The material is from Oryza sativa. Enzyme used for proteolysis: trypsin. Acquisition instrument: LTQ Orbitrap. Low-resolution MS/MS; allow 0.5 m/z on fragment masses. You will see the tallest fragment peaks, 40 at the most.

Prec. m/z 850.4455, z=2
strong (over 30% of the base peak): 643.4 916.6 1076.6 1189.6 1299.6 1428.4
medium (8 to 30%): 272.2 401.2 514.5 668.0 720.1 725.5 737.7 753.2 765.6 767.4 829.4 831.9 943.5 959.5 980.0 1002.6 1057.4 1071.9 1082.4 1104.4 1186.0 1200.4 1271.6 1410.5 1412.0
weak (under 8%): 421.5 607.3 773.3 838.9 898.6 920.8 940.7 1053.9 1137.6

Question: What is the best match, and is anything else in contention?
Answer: VALNLLC[Carbamidomethyl]SWELEPR
Reliability: almost certain, 99%

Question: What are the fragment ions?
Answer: 272.2 -> y2+, 401.2 -> y3+, 514.5 -> y4+, 607.3 -> b6-NH3+, 643.4 -> y5+, 765.6 -> y12++, 767.4 -> b7-NH3+, 829.4 -> y6+, 898.6 -> y7-H2O+, 916.6 -> y7+, 1057.4 -> b9+, 1076.6 -> y8+, 1189.6 -> y9+, 1299.6 -> b11+

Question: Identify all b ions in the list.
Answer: b9 and b11.